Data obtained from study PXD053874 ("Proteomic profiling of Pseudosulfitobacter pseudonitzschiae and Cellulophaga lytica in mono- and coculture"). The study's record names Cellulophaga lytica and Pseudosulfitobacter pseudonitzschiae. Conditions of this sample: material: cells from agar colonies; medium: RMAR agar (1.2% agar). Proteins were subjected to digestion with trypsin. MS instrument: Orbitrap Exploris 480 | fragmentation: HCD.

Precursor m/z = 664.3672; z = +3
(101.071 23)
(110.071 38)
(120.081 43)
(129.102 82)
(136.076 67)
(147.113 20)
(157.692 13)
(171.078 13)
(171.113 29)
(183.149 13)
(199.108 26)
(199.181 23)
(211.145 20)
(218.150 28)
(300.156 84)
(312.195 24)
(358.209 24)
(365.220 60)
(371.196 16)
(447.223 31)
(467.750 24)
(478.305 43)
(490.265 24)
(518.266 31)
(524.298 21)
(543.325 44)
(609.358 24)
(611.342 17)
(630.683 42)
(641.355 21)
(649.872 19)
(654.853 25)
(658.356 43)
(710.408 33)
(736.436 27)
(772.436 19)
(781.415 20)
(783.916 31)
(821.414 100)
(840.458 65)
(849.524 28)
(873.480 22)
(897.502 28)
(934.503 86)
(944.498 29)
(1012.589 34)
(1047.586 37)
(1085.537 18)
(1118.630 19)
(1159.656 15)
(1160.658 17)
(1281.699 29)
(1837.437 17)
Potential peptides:
1. TPIIDAVYAILYDGKNPK: firm, 99%
PTMs: none
Elemental formula: C93H147N21O27
Calculated mass: 1990.0775 Da
Precursor error: +1.1 ppm
Intensity explained: 61%
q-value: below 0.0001
Protein: Glycerol-3-phosphate dehydrogenase (Celly_1103, F0RFI4)
Species: Cellulophaga lytica
Marked peaks:
(101.071 23) n/a
(110.071 38) n/a
(120.081 43) n/a
(129.102 82) y1-H2O
(136.076 67) imm Y
(147.113 20) y1
(157.692 13) n/a
(171.078 13) n/a
(171.113 29) a2
(183.149 13) PI-CO internal
(199.108 26) b2
(199.181 23) n/a
(211.145 20) PI internal
(218.150 28) n/a
(300.156 84) IDA internal
(312.195 24) b3
(358.209 24) y3
(365.220 60) n/a
(371.196 16) n/a
(447.223 31) n/a
(467.750 24) y8(2+)
(478.305 43) n/a
(490.265 24) n/a
(518.266 31) n/a
(524.298 21) y9(2+)
(543.325 44) y5
(609.358 24) n/a
(611.342 17) b6
(630.683 42) y17(3+)
(641.355 21) y11(2+)
(649.872 19) n/a
(654.853 25) n/a
(658.356 43) y6
(710.408 33) b7
(736.436 27) n/a
(772.436 19) n/a
(781.415 20) n/a
(783.916 31) y14(2+)
(821.414 100) y7
(840.458 65) y15(2+)
(849.524 28) n/a
(873.480 22) b8
(897.502 28) n/a
(934.503 86) y8
(944.498 29) b9
(1012.589 34) n/a
(1047.586 37) y9
(1085.537 18) n/a
(1118.630 19) y10
(1159.656 15) n/a
(1160.658 17) n/a
(1281.699 29) y11
(1837.437 17) n/a
Likely co-fragmented peptide: STQIAAEMFYIFSNIKK (3+, m/z 664.35): 736.436 -> y6; 849.524 -> y7; 1012.589 -> y8; 1159.656 -> y9